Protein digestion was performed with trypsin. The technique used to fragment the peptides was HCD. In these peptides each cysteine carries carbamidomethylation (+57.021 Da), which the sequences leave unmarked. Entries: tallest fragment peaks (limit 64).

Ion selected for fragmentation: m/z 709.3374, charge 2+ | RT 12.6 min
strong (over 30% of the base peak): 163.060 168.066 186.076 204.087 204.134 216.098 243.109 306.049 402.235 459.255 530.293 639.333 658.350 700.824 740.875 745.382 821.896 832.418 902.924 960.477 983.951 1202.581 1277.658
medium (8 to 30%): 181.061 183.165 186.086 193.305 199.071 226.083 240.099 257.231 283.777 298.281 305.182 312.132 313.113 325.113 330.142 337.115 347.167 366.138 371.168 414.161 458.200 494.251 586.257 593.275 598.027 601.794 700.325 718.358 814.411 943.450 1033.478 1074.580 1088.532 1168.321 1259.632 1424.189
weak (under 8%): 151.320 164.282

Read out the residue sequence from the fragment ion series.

Converting the precursor at m/z 709.3374 (2+) to neutral mass gives 1416.660 Da.

In the y series, reading runs from the C-terminus and begins at water plus a proton (19.018):
y2 204.134: +185.116 = a gap that may be G + K (this step gives no order)
y3 305.182: +101.048 = T
y4 402.235: +97.053 = P
y5 459.255: +57.020 = G
y6 530.293: +71.038 = A
y? 658.350: +128.057 = a gap that may be Q, or A + G (this step gives no order)
y? 745.382: +87.032 = S
y? 832.418: +87.036 = S
y? 960.477: +128.059 = Q
y? 1088.532: +128.055 = Q
y? 1202.581: +114.049 = N
Whole peptide (MH+) minus the last y ion: 215.09 = a gap that may be N + T, or Q + S (this step gives no order)

The b ladder begins at 1.007 (a proton) and is read from the N-terminus:
b2 216.098: +215.091 = a gap that may be N + T, or Q + S (this step gives no order)
b3 330.142: +114.044 = N
b4 458.200: +128.058 = Q
b5 586.257: +128.057 = Q

Reading, N- to C-terminus: <gap 215.091>NQQSS<gap 128.057>AGPT<gap 185.116> (unresolved stretches are given as masses).

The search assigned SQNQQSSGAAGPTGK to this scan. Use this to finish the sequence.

215.091 = SQ (calculated 215.091)
128.057 = GA (calculated 128.059)
185.116 = GK (calculated 185.116)
The peptide's calculated mass is 1416.659 Da.

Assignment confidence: 0.99
Peaks accounted for: 199.071 -> b(2)-NH3, 204.134 -> y(2), 216.098 -> b(2), 243.109 -> internal-QN, 305.182 -> y(3), 312.132 -> b(3)-H2O, 313.113 -> b(3)-NH3, 330.142 -> b(3), 371.168 -> internal-QNQ, 402.235 -> y(4), 458.200 -> b(4), 459.255 -> y(5), 530.293 -> y(6), 586.257 -> b(5), 593.275 -> y(13)-NH3^2, 601.794 -> y(13)^2, 658.350 -> y(8), 700.325 -> precursor-H2O^2, 700.824 -> precursor-NH3^2, 745.382 -> y(9), 814.411 -> y(10)-H2O, 832.418 -> y(10), 943.450 -> y(11)-NH3, 960.477 -> y(11), 1088.532 -> y(12), 1202.581 -> y(13)